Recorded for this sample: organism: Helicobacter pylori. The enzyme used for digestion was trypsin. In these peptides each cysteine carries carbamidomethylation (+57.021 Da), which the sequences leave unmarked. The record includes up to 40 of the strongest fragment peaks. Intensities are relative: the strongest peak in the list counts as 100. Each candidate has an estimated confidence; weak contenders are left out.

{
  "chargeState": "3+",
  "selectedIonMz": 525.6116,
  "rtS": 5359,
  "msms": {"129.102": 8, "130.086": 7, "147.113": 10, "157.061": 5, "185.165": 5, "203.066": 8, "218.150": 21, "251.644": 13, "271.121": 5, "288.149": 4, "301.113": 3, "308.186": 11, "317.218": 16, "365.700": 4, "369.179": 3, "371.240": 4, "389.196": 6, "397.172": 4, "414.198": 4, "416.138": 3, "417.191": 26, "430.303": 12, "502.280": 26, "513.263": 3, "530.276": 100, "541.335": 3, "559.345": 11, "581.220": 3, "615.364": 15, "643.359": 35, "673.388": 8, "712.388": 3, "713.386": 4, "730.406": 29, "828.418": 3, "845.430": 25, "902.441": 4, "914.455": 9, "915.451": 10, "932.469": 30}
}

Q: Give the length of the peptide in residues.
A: 14 residues.

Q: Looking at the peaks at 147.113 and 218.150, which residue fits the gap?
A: The observed gap, 71.037, agrees with the residue mass of alanine (A), 71.037.

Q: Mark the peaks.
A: 147.113: y1; 218.150: y2; 317.218: y3; 430.303: y4; 559.345: y5; 673.388: y6; 932.469: y9; 288.149: b2; 417.191: b3; 530.276: b4; 643.359: b5; 365.700: b6 2+; 902.441: b8; 129.102: y1-H2O; 130.086: y1-NH3; 541.335: y5-H2O; 713.386: y7-NH3; 914.455: y9-H2O; 915.451: y9-NH3; 271.121: b2-NH3; 712.388: b6-H2O; 389.196: a3; 502.280: a4; 615.364: a5; 203.066: internal-SD; 301.113: internal-GNE; 414.198: internal-GNEL; 416.138: internal-DGNE

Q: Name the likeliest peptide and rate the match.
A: MREIISDGNELVAK - confident